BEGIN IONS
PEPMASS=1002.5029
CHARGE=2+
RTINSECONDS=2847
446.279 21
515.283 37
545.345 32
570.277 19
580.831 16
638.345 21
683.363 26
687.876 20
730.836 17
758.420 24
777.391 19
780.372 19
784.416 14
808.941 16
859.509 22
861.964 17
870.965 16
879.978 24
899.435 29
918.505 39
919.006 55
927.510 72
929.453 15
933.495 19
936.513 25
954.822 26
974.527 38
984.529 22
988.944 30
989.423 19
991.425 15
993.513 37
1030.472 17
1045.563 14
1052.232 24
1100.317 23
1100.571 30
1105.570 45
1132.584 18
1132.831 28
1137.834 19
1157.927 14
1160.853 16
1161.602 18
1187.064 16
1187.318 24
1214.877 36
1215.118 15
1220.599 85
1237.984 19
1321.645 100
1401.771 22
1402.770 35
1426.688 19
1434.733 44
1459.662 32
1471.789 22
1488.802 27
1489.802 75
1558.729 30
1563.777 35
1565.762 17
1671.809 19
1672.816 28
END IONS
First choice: TPEIELTDMDTNVVLWK [99%]
Mods: none
Calculated monoisotopic mass: 2002.9921 Da
Mass error: -0.4 ppm
Intensity explained: 36%
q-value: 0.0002
Measured neutral mass: 2002.991 Da
Residues the ladder does not order: T1-I4, T11-V13, W16-K17
Peak annotations: [(446.279, "y3"), (545.345, "y4"), (570.277, "b5"), (683.363, "b6"), (784.416, "b7"), (859.509, "y7"), (899.435, "b8"), (974.527, "y8"), (1030.472, "b9"), (1105.570, "y9"), (1220.599, "y10"), (1321.645, "y11"), (1434.733, "y12"), (1459.662, "b13"), (1558.729, "b14"), (1563.777, "y13"), (1671.809, "b15"), (1672.816, "b15 M+1")]

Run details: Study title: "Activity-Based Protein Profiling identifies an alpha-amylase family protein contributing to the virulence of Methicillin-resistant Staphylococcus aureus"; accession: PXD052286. Species: Staphylococcus aureus. Cleavage enzyme: trypsin. How were the spectra acquired? On LTQ Orbitrap, using CID.